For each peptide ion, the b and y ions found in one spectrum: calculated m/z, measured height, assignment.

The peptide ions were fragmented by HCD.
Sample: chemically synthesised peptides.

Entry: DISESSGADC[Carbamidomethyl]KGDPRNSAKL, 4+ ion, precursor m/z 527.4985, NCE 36
393.2350 [100] = y7^2
229.1183 [15] = b2
785.4628 [11] = y7
831.8969 [10] = y16^2
132.1019 [7] = y1
260.1969 [6] = y2
744.8648 [4] = y14^2
316.1503 [3] = b3
623.3221 [3] = y11^2
626.9586 [3] = y18^3
788.3808 [3] = y15^2
543.3067 [1] = y10^2
680.8355 [1] = y12^2

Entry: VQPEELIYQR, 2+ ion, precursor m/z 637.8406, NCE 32
1047.5470 [100] = y8
524.2771 [26] = y8^2
821.4516 [22] = y6
228.1343 [21] = b2
579.3250 [13] = y4
692.4090 [13] = y5
950.4942 [13] = y7
466.2408 [11] = y3
175.1190 [5] = y1
303.1775 [2] = y2

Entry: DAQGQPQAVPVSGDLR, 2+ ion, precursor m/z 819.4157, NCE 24
1138.6215 [100] = y11
743.4046 [85] = y7
500.2100 [28] = b5
895.4268 [23] = b9
569.8144 [19] = y11^2
315.1299 [14] = b3
372.1514 [11] = b4
842.4730 [11] = y8
288.2030 [7] = y2
796.3584 [7] = b8
913.5101 [7] = y9
187.0713 [5] = b2
547.2834 [5] = y5
1323.7015 [5] = y13
726.3837 [4] = y14^2
460.2514 [2] = y4
633.8437 [2] = y12^2
725.3213 [2] = b7
1041.5687 [2] = y10
1266.6801 [2] = y12
597.2627 [1] = b6

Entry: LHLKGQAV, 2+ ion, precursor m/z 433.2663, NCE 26
376.7243 [100] = y7^2
615.3824 [69] = y6
251.1503 [59] = b2
374.7269 [21] = b7^2
364.2343 [12] = b3
189.1234 [11] = y2
502.2984 [11] = y5
677.4093 [10] = b6
748.4464 [9] = b7
752.4413 [9] = y7
118.0863 [8] = y1
339.2083 [2] = b6^2
374.2034 [2] = y4
492.3293 [2] = b4
549.3508 [2] = b5
317.1819 [1] = y3

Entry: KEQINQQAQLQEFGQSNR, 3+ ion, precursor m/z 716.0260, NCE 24
708.3423 [100] = y6
837.3849 [100] = y7
561.2739 [91] = y5
965.4435 [91] = y8
1068.5432 [45] = b9
534.7753 [43] = b9^2
591.3173 [43] = b10^2
1078.5276 [43] = y9
470.7460 [42] = b8^2
719.8679 [41] = b12^2
940.4847 [39] = b8
499.2875 [31] = b4
869.4476 [30] = b7
376.1939 [29] = y3
435.2274 [27] = b7^2
539.7675 [21] = y9^2
655.3466 [20] = b11^2
1181.6273 [19] = b10
371.1981 [17] = b6^2
741.3890 [17] = b6
504.2525 [16] = y4
483.2254 [15] = y8^2
1206.5862 [12] = y10
289.1619 [11] = y2
354.6748 [11] = y6^2
386.2034 [11] = b3
703.3445 [11] = y12^2
613.3304 [9] = b5
603.7968 [8] = y10^2
639.3153 [8] = y11^2
175.1190 [7] = y1
793.4021 [6] = b13^2
824.3953 [5] = y14^2
1277.6233 [5] = y11
821.9128 [4] = b14^2
258.1448 [3] = b2
767.3738 [3] = y13^2
929.4581 [3] = b16^2
1309.6859 [3] = b11